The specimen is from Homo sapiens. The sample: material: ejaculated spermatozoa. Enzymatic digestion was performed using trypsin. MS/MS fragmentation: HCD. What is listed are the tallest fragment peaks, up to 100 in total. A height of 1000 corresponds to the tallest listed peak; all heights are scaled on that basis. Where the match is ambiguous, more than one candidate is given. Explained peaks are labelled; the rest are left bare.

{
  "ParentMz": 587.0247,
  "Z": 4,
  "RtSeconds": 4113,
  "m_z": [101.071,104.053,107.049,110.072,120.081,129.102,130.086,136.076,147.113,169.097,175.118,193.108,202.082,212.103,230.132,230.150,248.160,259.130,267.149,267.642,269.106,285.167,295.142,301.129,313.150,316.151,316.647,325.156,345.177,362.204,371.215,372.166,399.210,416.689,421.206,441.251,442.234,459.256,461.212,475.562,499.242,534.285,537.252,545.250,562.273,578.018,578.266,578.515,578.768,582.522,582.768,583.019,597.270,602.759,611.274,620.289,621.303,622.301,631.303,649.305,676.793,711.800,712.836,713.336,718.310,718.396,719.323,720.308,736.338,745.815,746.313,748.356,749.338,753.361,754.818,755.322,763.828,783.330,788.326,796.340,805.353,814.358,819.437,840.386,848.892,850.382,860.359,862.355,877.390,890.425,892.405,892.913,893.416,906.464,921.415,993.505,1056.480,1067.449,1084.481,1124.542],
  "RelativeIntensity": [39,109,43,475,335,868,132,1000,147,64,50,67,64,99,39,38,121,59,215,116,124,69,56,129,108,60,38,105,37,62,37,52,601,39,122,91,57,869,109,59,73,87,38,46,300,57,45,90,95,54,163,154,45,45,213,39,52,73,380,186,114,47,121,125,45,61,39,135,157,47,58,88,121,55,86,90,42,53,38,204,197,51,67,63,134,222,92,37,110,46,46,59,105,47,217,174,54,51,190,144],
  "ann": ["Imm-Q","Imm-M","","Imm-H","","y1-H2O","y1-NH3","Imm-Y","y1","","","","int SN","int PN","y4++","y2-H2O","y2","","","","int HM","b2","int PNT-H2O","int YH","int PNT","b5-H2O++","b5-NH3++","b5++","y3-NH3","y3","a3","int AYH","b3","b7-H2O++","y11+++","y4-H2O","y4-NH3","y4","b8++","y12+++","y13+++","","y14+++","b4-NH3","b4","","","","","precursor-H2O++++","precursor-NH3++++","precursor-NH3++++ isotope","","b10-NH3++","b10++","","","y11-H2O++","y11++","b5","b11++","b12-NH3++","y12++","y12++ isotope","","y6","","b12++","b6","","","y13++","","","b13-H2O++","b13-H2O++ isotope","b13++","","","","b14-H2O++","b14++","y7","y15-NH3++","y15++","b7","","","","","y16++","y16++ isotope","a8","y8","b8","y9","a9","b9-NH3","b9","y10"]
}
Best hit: RQNYSSNAYHMSSTMKPNTK (confident, 99%)
Molecular formula: C97H153N31O33S2
Precursor error: +0.4 ppm
Intensity explained: 81%
Bonds covered: 17 of 19
Protein: Testis-specific gene 10 protein (TSGA10, Q9BZW7)
Position in protein: 650-669
Order not fixed by the main ion series: R1-Q2, M15-K16